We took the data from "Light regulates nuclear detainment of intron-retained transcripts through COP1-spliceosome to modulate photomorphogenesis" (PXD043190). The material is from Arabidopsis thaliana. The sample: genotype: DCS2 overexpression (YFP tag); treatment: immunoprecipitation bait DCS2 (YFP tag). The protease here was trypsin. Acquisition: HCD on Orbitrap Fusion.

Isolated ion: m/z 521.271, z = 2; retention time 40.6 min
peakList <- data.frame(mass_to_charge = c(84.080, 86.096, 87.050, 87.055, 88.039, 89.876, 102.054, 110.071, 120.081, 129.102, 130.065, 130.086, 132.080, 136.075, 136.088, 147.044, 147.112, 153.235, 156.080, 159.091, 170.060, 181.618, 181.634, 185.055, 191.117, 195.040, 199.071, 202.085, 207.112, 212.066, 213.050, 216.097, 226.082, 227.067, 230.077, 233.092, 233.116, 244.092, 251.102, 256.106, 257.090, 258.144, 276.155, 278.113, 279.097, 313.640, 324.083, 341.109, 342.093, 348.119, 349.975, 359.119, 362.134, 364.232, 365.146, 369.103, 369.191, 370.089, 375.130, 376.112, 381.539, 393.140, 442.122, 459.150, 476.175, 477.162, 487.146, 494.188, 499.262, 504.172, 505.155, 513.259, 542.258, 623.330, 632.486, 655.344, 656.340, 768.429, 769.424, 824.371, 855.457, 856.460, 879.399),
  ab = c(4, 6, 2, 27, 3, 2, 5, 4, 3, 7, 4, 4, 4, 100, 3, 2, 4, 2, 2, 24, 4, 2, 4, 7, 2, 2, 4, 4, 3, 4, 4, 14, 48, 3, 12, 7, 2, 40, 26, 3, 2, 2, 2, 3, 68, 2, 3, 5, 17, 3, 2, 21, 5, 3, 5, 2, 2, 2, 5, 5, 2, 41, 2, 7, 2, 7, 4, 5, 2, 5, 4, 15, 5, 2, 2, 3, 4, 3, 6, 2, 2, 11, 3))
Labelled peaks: 84.080 = K-NH3 immonium | 86.096 = L/I immonium | 102.054 = E immonium | 110.071 = H immonium | 129.102 = y1-H2O | 130.086 = y1-NH3 | 147.112 = y1 | 159.091 = W immonium | 256.106 = b2-H2O | 258.144 = y2-H2O | 276.155 = y2 | 369.191 = b3-H2O | 542.258 = y4 | 655.344 = y5 | 768.429 = y6 | 855.457 = y7
Candidate peptides:
  WSLIHEEK, 90%
Modifications: none
Theoretical neutral mass: 1040.5291 Da
Intensity explained: 11%
Backbone bonds with an ion: 6 of 7
Precursor neutral mass: 1040.527 Da
Cleavage: one end was not made by the enzyme